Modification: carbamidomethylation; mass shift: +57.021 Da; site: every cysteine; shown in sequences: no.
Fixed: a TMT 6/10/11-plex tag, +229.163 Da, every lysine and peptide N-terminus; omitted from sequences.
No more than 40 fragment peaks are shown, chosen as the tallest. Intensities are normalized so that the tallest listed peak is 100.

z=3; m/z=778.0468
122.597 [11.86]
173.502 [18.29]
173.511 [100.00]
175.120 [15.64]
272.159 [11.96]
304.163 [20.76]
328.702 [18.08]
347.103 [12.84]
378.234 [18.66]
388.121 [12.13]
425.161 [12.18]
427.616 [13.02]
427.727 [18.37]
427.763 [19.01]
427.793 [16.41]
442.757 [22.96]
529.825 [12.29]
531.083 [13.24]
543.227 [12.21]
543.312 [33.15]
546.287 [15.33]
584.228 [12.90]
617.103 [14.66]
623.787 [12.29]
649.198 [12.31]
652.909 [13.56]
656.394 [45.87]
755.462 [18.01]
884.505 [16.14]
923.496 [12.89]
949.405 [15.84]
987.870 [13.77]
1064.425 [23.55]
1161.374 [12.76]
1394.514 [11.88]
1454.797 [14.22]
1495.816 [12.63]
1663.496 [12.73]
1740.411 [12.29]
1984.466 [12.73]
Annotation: 175.120 [y1] | 304.163 [y2] | 543.312 [b3] | 546.287 [y4] | 656.394 [b4] | 755.462 [b5] | 884.505 [b6] | 949.405 [y7] | 1064.425 [y8]
Ranked matches:
  GQQLVEAAEIDCQDLEER: 99%
Mods: only the fixed ones
Calculated monoisotopic mass: 2331.1215 Da
Cleavages seen: 9 of 17
Protein match: Spectrin beta chain, erythrocytic (SPTB, P11277)
Residues: 1541-1558

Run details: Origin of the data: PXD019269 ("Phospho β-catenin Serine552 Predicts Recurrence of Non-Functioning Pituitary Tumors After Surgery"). The origin of the sample is Homo sapiens. Experimental condition: material: pituitary tumour tissue; clinical group: non-functioning pituitary tumour; extract: TiO2 phosphopeptide enrichment; tmt channels: non-invasive/non-recurrent (126), invasive (127, 129), recurrent (130); fraction: bRPLC fraction 6. The protein sample was treated with trypsin for digestion. Setup: LTQ Orbitrap, HCD.